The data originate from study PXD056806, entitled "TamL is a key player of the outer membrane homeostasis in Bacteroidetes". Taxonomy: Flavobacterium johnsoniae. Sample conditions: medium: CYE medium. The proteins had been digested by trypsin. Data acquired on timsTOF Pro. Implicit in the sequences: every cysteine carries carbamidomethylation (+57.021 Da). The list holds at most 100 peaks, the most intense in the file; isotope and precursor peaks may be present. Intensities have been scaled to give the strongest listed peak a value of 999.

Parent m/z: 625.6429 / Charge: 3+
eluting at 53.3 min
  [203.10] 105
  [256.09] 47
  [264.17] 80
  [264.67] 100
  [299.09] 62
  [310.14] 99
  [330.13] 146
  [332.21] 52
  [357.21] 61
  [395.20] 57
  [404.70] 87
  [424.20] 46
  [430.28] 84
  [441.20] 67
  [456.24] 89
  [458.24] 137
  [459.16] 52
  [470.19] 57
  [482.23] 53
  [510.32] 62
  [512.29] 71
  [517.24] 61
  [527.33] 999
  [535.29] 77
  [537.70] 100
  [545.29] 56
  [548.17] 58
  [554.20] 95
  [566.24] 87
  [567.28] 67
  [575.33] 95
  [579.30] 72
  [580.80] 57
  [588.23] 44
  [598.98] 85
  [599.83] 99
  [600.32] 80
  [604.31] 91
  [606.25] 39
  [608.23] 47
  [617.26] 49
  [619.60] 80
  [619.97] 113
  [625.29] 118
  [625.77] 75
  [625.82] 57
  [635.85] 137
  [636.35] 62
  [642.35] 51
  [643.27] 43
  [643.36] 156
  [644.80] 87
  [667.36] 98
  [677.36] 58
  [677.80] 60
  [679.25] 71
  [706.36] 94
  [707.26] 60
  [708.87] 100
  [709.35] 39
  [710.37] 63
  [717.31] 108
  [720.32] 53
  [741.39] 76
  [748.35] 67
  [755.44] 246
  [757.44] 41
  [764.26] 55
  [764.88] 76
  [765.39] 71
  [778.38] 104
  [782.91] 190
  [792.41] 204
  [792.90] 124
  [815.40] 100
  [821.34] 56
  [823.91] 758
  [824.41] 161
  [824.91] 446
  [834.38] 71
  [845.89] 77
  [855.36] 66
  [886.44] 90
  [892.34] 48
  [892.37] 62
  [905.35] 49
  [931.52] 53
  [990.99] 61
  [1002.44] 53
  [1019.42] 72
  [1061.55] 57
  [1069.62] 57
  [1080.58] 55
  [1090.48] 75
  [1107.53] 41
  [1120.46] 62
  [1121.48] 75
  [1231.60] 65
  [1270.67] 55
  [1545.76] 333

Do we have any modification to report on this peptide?
Yes (oxidation on M5).

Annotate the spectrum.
[(430.28, "y4+"), (527.33, "y5+ +P"), (264.17, "y5++"), (642.35, "y6+ +D"), (755.44, "y7+ +L"), (599.83, "y11++"), (708.87, "y13++ +M(+15.99)A"), (1545.76, "y14+ +E"), (823.91, "y15++ +T"), (606.25, "b5+"), (1120.46, "b10+"), (764.88, "y14-NH3++"), (815.40, "y15-NH3++"), (441.20, "b4-H2O+"), (588.23, "b5-H2O+"), (604.31, "parent-CH4SO+++"), (619.97, "parent-NH3+++"), (330.13, "internal-AEE"), (357.21, "internal-KLD"), (765.39, "y14-NH3++ 13C"), (824.41, "y15++ 13C"), (1121.48, "b10+ 13C")]

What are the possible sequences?
DLTEM(+15.99)AEEGKLDPVVGR (very strong)

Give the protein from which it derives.
Clp protease ClpC (BKM63_13880, A0A1J7BSE1), residues 199 to 215 (shared; other genes: 1).